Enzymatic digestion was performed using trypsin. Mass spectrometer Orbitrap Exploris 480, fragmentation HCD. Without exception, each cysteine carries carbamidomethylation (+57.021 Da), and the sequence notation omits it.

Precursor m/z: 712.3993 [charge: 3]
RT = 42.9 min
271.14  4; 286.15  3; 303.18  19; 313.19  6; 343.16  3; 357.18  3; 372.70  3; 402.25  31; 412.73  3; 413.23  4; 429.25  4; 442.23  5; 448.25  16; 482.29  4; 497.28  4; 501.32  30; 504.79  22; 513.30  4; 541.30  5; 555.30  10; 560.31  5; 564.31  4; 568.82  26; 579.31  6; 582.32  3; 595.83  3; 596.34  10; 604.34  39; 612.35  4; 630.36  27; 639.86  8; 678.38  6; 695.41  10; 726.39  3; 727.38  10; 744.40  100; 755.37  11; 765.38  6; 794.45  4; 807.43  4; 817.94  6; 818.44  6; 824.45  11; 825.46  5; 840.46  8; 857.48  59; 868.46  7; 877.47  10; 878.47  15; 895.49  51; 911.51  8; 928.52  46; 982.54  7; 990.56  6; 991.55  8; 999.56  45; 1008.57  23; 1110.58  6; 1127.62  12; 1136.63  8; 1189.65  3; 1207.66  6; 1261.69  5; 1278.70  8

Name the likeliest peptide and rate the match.
LTGPLNVEALQAALNEVVQR - confident, 99%

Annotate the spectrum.
303.18 y(2), 402.25 y(3), 501.32 y(4), 630.36 y(5), 744.40 y(6), 372.70 y(6)++, 857.48 y(7), 429.25 y(7)++, 928.52 y(8), 999.56 y(9), 1127.62 y(10), 564.31 y(10)++, 482.29 b(5), 596.34 b(6), 695.41 b(7), 824.45 b(8), 895.49 b(9), 1008.57 b(10), 1136.63 b(11), 1207.66 b(12), 1278.70 b(13), 286.15 y(2)-NH3, 612.35 y(5)-H2O, 726.39 y(6)-H2O, 727.38 y(6)-NH3, 840.46 y(7)-NH3, 982.54 y(9)-NH3, 1110.58 y(10)-NH3, 555.30 y(10)-H2O++, 818.44 y(15)-H2O++, 579.31 b(6)-NH3, 678.38 b(7)-NH3, 877.47 b(9)-H2O, 878.47 b(9)-NH3, 990.56 b(10)-H2O, 991.55 b(10)-NH3, 1189.65 b(12)-H2O, 1261.69 b(13)-NH3, 271.14 internal-QAA, 313.19 internal-ALQ, 343.16 internal-NVE, 357.18 internal-LNE, 442.23 internal-EALQ

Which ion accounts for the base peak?
m/z 744.40 represents y(6), namely the last 6 residues (NEVVQR), charge 1+.

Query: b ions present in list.
b5, b6, b7, b8, b9, b10, b11, b12 and b13.

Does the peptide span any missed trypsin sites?
Missed cleavages: none.